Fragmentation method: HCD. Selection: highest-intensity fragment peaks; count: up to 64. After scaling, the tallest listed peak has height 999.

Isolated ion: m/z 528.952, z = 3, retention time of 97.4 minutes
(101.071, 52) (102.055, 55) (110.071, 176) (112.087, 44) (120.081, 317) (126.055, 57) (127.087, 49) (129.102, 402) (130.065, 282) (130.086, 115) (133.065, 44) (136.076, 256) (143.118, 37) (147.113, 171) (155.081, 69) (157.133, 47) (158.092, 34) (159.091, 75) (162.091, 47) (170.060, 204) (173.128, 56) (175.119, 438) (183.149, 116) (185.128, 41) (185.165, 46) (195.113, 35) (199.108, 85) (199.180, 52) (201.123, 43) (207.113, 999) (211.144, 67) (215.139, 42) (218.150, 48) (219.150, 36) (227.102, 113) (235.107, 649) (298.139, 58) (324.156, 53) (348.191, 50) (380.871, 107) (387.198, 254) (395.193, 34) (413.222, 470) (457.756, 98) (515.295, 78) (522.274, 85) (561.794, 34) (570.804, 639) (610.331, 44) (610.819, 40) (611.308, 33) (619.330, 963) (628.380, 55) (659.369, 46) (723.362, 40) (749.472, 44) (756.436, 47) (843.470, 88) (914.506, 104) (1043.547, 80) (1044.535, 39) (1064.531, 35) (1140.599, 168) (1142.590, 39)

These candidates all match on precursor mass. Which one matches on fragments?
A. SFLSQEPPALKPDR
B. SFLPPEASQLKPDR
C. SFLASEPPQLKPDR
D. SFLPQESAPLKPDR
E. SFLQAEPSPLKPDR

B, that is, SFLPPEASQLKPDR.

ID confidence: 99%
Labelled peaks: 101.071 Q immonium, 102.055 E immonium, 112.087 R-NH3 immonium, 120.081 F immonium, 158.092 y1-NH3+, 175.119 y1+, 183.149 int LP-CO, 195.113 int PP, 199.108 int PE-CO, 207.113 a2+, 211.144 int LP, 227.102 int PE, 235.107 b2+, 298.139 int PEA, 324.156 int PPE, 348.191 b3+, 387.198 y3+, 395.193 int PPEA, 413.222 y11+++, 457.756 y8++, 515.295 y4+, 522.274 y9++, 561.794 y10-H2O++, 570.804 y10++, 610.819 y11-NH3++, 619.330 y11++, 628.380 y5+, 756.436 y6+, 843.470 y7+, 914.506 y8+, 1043.547 y9+, 1140.599 y10+